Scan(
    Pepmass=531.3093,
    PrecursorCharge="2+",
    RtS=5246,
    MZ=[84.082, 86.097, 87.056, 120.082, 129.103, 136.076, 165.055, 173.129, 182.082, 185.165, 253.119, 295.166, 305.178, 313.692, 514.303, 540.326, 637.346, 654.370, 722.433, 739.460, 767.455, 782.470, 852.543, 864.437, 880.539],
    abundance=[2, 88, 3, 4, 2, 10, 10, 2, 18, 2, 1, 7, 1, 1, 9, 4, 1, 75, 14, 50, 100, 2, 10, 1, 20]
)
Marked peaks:
767.46 b7
86.10 L/I immonium
654.37 b6
739.46 a7
880.54 b8
182.08 y1
136.08 Y immonium
852.54 a8
295.17 y2
540.33 b5
87.06 a1
637.35 b6-17
Best match: NRVGLNLLY
Match confidence: confident, 99%
PTMs: none | Molecular formula: C48H80N14O13 | Theoretical neutral mass: 1060.6029 Da | Precursor mass error: +1.1 ppm | Bonds covered: 4 of 8 | Precursor neutral mass: 1060.604 Da | Order not shown by the fragments: N1-L5

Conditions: Organism of origin: Homo sapiens. Survey of the MHC class I immunopeptidome of primary high-grade serous ovarian cancer tumors to find tumor-specific antigens, including those from non-exonic and aberrantly expressed sequences. Each tumor was analysed separately, with some tumors injected twice; there are no treatment or control groups. Sample conditions: material: ovarian tumor tissue; clinical group: high-grade serous ovarian carcinoma; extract: MHC class I immunoprecipitated peptides (W6/32). The samples were not digested with a protease. Measurements were performed with Q Exactive HF as the instrument.